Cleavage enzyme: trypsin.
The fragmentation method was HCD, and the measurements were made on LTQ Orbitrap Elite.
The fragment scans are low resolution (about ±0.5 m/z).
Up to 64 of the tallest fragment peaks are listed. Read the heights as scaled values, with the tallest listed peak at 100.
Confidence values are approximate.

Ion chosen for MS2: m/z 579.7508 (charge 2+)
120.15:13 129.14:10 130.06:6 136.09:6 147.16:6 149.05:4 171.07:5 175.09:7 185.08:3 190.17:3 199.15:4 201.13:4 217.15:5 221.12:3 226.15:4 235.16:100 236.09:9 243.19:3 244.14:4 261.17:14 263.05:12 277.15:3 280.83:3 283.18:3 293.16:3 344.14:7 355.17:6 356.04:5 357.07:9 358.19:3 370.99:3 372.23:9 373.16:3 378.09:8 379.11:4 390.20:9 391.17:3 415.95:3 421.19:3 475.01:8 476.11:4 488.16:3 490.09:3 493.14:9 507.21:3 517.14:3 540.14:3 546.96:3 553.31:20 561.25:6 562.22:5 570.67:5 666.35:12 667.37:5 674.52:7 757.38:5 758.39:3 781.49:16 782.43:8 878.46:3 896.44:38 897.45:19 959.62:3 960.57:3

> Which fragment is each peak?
[(147.16, "y1 +K"), (261.17, "y2 +N"), (390.20, "y3 +E"), (553.31, "y4 +Y"), (277.15, "y4^2+"), (666.35, "y5 +L"), (781.49, "y6 +D"), (896.44, "y7 +D"), (263.05, "b2 +DF"), (378.09, "b3 +D"), (493.14, "b4 +D"), (129.14, "y1-18"), (243.19, "y2-18"), (244.14, "y2-17"), (372.23, "y3-18"), (878.46, "y7-18"), (235.16, "a2"), (120.15, "immonium F"), (136.09, "immonium Y"), (667.37, "y5 iso1"), (782.43, "y6 iso1"), (897.45, "y7 iso1")]

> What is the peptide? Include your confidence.
DFDDLYENK
Conf.: 0.99
Could also be: none in contention

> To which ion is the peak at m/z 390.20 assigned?
Ion: y3. m/z: 390.20. Corresponds to the last 3 residues (ENK), charge 1+.

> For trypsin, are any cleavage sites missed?
None were missed.

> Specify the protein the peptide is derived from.
DUF2800 domain-containing protein (Ccel_3066, B8I926, Ruminiclostridium cellulolyticum), residues 389 to 397.